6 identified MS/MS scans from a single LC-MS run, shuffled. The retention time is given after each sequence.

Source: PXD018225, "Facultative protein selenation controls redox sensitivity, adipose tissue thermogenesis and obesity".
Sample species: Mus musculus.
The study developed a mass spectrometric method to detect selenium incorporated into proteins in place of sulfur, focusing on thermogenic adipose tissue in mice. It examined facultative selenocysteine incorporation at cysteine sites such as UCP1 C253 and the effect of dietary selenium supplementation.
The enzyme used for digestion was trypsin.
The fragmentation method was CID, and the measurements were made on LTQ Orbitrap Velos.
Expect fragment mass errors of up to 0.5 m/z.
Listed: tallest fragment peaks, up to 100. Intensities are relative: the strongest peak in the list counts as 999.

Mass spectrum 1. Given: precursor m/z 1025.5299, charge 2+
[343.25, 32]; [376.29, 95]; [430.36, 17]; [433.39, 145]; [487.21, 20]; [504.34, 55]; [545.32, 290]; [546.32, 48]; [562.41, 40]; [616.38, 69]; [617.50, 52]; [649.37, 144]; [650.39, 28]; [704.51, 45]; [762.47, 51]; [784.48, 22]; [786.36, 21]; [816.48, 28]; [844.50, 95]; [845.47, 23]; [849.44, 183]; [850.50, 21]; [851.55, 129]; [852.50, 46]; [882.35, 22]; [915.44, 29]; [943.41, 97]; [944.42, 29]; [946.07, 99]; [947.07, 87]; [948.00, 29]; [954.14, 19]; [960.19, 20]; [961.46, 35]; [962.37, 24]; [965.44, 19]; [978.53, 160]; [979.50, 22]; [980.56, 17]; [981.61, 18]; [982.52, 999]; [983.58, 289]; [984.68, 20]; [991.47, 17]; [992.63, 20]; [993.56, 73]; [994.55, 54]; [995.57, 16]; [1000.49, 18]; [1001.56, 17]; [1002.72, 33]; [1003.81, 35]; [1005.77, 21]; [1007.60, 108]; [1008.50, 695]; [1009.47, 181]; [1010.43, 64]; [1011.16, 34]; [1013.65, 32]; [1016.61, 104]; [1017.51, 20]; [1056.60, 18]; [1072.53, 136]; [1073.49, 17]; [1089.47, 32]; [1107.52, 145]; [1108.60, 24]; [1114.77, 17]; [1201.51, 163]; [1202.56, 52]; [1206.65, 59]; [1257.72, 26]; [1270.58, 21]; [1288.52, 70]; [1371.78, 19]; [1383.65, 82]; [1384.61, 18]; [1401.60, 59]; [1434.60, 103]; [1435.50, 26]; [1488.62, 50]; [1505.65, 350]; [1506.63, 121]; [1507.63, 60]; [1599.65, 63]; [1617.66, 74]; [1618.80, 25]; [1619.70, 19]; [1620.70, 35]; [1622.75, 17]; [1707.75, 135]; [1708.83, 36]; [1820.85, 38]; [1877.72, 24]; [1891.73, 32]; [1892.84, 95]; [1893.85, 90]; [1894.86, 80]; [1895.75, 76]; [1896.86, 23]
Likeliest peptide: (+229.16)-LSDAC(+125.05)VEESISEGK(+229.16)
Match confidence: 0.99
Identified fragments: 343.25 [b(1)]; 376.29 [y(1)]; 433.39 [y(2)]; 545.32 [b(3)]; 546.32 [b(3) isotope]; 562.41 [y(3)]; 616.38 [b(4)]; 649.37 [y(4)]; 650.39 [y(4) isotope]; 762.47 [y(5)]; 816.48 [a(5)]; 844.50 [b(5)]; 845.47 [b(5) isotope]; 849.44 [y(6)]; 850.50 [y(6) isotope]; 915.44 [a(6)]; 943.41 [b(6)]; 944.42 [b(6) isotope]; 961.46 [y(7)-NH3]; 962.37 [y(7)-NH3 isotope]; 978.53 [y(7)]; 979.50 [y(7) isotope]; 1016.61 [prec-H2O++]; 1072.53 [b(7)]; 1073.49 [b(7) isotope]; 1089.47 [y(8)-H2O]; 1107.52 [y(8)]; 1108.60 [y(8) isotope]; 1201.51 [b(8)]; 1202.56 [b(8) isotope]; 1206.65 [y(9)]; 1270.58 [b(9)-H2O]; 1288.52 [b(9)]; 1383.65 [b(10)-H2O]; 1401.60 [b(10)]; 1434.60 [y(10)]; 1435.50 [y(10) isotope]; 1505.65 [y(11)]; 1506.63 [y(11) isotope]; 1599.65 [b(12)-H2O]; 1617.66 [b(12)]; 1618.80 [b(12) isotope]; 1620.70 [y(12)]; 1707.75 [y(13)]; 1708.83 [y(13) isotope]
tR = 60.9 min

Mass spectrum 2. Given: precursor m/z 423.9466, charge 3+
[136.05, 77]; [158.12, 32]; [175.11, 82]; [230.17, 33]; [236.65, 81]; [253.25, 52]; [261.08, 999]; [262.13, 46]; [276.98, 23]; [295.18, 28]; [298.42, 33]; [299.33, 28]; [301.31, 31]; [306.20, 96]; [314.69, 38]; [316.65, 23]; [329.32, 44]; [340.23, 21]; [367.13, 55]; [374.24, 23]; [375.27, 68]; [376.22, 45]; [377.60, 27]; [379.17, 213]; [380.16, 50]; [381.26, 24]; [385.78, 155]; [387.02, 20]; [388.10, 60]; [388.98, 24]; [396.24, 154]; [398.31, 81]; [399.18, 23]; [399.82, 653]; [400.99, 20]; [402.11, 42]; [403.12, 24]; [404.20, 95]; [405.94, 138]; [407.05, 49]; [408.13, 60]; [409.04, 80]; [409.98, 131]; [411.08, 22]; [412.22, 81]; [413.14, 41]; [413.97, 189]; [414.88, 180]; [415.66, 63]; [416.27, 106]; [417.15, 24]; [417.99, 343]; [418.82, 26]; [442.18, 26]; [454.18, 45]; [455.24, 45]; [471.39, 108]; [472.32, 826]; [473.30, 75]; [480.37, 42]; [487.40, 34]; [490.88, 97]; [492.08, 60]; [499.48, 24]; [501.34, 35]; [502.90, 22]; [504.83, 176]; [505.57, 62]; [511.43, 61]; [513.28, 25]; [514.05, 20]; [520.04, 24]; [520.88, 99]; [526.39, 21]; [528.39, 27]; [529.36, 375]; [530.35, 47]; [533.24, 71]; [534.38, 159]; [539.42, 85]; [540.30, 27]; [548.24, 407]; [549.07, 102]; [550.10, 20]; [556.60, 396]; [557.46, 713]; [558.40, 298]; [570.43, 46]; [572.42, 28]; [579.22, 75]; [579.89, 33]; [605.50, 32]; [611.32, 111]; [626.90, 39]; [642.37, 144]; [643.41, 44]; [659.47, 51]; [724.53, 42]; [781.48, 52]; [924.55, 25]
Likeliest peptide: (+229.16)-VSLLRPLSR
Match confidence: 0.99
Identified fragments: 175.11 [y(1)]; 236.65 [y(4)++]; 329.32 [b(1)]; 375.27 [y(3)]; 398.31 [b(2)-H2O]; 399.18 [b(2)-H2O isotope]; 399.82 [b(5)++]; 416.27 [b(2)]; 417.15 [b(2) isotope]; 417.99 [prec-H2O+++]; 471.39 [y(8)++]; 472.32 [y(4)]; 473.30 [y(4) isotope]; 501.34 [a(3)]; 504.83 [b(7)++]; 529.36 [b(3)]; 530.35 [b(3) isotope]; 539.42 [b(8)-H2O++]; 548.24 [b(8)++]; 611.32 [y(5)-NH3]; 642.37 [b(4)]; 643.41 [b(4) isotope]
tR = 33.0 min

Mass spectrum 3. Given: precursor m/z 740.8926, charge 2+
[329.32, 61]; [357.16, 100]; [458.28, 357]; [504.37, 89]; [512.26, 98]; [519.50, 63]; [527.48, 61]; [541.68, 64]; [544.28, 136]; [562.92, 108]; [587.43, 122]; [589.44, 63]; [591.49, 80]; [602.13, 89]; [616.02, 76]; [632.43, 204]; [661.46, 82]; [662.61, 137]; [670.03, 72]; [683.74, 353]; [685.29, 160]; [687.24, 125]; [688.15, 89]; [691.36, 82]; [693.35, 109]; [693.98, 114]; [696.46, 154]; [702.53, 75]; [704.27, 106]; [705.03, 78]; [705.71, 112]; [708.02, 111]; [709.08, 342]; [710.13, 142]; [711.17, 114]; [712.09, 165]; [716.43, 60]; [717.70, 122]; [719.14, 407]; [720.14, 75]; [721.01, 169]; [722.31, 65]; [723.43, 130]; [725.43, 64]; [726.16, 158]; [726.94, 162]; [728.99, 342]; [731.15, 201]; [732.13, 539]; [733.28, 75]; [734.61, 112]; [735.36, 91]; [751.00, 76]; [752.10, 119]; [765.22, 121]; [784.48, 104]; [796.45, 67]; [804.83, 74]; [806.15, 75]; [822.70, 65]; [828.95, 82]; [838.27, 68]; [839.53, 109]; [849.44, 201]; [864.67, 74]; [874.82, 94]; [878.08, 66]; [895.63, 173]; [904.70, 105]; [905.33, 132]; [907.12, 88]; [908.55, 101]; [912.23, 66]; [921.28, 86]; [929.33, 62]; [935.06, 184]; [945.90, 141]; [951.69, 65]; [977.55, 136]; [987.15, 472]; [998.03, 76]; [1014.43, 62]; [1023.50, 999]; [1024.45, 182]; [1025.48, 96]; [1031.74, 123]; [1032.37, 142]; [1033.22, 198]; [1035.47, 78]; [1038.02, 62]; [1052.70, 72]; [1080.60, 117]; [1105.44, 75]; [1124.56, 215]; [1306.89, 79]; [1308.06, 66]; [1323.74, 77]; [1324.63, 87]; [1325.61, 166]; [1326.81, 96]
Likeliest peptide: (+229.16)-LDEM(+15.99)DQQK(+229.16)
Match confidence: 0.95
Identified fragments: 458.28 [b(2)]; 504.37 [y(2)]; 512.26 [y(6)++]; 587.43 [b(3)]; 632.43 [y(3)]; 716.43 [b(4)-H2O]; 732.13 [prec-H2O++]; 849.44 [b(5)]; 977.55 [b(6)]; 1023.50 [y(6)]; 1024.45 [y(6) isotope]; 1105.44 [b(7)]
tR = 38.8 min

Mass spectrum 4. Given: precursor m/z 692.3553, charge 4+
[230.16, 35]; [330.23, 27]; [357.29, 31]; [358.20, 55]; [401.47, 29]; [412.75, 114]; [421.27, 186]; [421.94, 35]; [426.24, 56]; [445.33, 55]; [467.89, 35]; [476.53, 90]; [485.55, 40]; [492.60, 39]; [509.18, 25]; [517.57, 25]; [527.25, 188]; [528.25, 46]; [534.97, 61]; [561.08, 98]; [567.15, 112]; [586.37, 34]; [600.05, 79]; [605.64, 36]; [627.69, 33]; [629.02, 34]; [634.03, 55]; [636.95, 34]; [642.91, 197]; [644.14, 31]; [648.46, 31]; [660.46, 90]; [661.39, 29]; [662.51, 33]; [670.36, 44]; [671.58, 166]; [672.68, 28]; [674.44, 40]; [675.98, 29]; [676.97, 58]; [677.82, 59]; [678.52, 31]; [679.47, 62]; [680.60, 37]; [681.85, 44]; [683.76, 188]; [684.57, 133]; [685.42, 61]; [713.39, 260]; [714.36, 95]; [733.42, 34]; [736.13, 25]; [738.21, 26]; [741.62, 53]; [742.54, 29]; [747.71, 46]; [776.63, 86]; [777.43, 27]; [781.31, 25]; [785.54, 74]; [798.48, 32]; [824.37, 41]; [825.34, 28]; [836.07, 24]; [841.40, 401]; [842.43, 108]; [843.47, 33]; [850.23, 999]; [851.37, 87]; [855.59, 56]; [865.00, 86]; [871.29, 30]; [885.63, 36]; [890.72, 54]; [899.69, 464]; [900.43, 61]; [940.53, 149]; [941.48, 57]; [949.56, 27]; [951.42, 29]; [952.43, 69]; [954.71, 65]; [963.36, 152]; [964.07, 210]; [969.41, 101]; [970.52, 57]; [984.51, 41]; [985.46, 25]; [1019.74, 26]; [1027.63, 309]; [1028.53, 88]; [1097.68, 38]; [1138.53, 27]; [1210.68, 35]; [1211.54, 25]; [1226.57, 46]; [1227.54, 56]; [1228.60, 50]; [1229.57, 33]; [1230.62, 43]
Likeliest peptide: (+229.16)-RRPSDENSITPSEVQQWTNHR
Match confidence: 0.99
Identified fragments: 421.27 [b(5)++ or y(6)++]; 426.24 [y(3)]; 527.25 [y(4)]; 528.25 [y(4) isotope]; 567.15 [b(13)+++]; 713.39 [y(5)]; 714.36 [y(5) isotope]; 776.63 [b(12)-H2O++]; 798.48 [y(13)++]; 841.40 [y(6)]; 842.43 [y(6) isotope]; 850.23 [b(13)++]; 865.00 [b(20)+++]; 899.69 [b(14)++]; 951.42 [y(7)-H2O]; 963.36 [y(16)++ or b(15)++]; 969.41 [y(7)]; 1027.63 [b(16)++]
tR = 23.7 min

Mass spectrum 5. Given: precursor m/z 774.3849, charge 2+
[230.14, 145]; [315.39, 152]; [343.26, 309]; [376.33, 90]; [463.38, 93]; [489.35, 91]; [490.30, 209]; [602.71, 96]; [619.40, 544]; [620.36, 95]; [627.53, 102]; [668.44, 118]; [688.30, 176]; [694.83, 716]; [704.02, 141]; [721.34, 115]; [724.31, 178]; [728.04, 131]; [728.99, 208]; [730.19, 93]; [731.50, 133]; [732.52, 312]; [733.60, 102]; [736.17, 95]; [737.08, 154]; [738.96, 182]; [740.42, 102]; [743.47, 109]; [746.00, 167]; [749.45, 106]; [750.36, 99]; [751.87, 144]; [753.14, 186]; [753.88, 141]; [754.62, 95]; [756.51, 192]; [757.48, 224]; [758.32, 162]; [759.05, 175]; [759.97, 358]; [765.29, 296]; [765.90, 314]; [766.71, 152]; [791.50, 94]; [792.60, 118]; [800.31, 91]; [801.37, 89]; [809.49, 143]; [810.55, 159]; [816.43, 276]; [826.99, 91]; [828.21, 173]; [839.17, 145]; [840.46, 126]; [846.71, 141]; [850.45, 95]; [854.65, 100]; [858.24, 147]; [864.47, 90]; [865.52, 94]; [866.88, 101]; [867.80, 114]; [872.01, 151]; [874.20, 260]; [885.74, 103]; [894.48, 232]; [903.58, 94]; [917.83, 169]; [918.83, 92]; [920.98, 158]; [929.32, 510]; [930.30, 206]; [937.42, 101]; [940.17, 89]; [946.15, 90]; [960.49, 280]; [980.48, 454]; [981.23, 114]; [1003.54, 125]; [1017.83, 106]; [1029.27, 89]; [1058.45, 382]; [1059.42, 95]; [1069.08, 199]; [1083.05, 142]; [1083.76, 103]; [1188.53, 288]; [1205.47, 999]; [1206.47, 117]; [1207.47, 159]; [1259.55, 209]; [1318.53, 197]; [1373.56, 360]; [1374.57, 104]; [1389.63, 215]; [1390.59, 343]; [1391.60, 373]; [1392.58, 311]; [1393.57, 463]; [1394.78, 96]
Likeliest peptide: (+229.16)-LFELC(+125.05)C(+125.05)ANR
Match confidence: 0.99
Identified fragments: 343.26 [b(1)]; 490.30 [b(2)]; 619.40 [b(3)]; 620.36 [b(3) isotope]; 732.52 [b(4)]; 733.60 [b(4) isotope]; 765.29 [prec-H2O++]; 816.43 [y(5)]; 929.32 [y(6)]; 930.30 [y(6) isotope]; 960.49 [b(5)]; 1058.45 [y(7)]; 1059.42 [y(7) isotope]; 1188.53 [b(6)]; 1205.47 [y(8)]; 1206.47 [y(8) isotope]; 1259.55 [b(7)]; 1373.56 [b(8)]; 1374.57 [b(8) isotope]
tR = 91.9 min

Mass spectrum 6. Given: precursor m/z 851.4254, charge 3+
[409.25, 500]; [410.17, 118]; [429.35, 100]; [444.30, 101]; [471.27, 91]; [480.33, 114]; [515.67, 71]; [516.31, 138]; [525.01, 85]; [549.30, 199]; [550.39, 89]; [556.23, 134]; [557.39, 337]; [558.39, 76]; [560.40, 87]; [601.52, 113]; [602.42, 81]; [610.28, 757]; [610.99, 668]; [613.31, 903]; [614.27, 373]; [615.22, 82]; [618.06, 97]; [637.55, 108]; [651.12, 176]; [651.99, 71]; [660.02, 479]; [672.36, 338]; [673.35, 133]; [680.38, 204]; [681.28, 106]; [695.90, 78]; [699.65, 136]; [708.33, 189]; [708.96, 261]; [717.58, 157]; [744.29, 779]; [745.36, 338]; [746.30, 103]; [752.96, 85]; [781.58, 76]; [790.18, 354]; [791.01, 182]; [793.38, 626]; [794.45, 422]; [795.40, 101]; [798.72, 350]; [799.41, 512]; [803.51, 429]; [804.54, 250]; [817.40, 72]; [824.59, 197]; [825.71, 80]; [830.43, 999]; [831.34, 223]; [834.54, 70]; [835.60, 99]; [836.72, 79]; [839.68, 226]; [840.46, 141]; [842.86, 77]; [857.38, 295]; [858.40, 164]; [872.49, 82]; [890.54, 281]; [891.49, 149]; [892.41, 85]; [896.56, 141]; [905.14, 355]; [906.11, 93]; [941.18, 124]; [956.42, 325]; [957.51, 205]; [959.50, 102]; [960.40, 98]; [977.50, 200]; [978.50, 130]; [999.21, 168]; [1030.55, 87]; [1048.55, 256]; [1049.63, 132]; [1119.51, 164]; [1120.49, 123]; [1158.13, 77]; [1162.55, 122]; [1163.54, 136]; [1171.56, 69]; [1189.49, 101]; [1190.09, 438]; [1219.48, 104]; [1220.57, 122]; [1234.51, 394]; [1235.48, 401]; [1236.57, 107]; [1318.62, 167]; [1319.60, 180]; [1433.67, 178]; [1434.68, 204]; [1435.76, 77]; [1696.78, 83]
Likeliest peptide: (+229.16)-TIIDMSSANGVDYVIMGM(+15.99)PHR
Match confidence: 0.90
Not ruled out: (+229.16)-TIIDMSSANGVDYVIM(+15.99)GMPHR (0.05)
Too few site-determining ions to place the modification firmly.
Identified fragments (best match): 409.25 [y(3)]; 410.17 [y(3) isotope]; 429.35 [y(7)++]; 444.30 [b(2)]; 556.23 [y(4)]; 557.39 [b(3)]; 558.39 [b(3) isotope]; 560.40 [y(9)++]; 601.52 [b(10)-H2O++]; 610.28 [b(10)++]; 613.31 [y(5)]; 614.27 [y(5) isotope]; 618.06 [y(10)++]; 660.02 [b(11)++]; 672.36 [b(4)]; 673.35 [b(4) isotope]; 695.90 [y(12)++]; 708.33 [b(12)-H2O++]; 717.58 [b(12)++]; 744.29 [y(6)]; 745.36 [y(6) isotope]; 752.96 [y(13)++]; 798.72 [b(13)++]; 803.51 [b(5)]; 804.54 [b(5) isotope]; 857.38 [y(7)]; 858.40 [y(7) isotope]; 872.49 [b(6)-H2O]; 890.54 [b(6)]; 891.49 [b(6) isotope]; 905.14 [b(15)++]; 941.18 [y(17)++]; 956.42 [y(8)]; 957.51 [y(8) isotope]; 959.50 [b(7)-H2O]; 977.50 [b(7)]; 978.50 [b(7) isotope]; 999.21 [b(17)++]; 1030.55 [b(8)-H2O]; 1048.55 [b(8)]; 1049.63 [b(8) isotope]; 1119.51 [y(9)]; 1120.49 [y(9) isotope]; 1162.55 [b(9)]; 1189.49 [b(20)++]; 1234.51 [y(10)]; 1318.62 [b(11)]; 1433.67 [b(12)]
tR = 80.7 min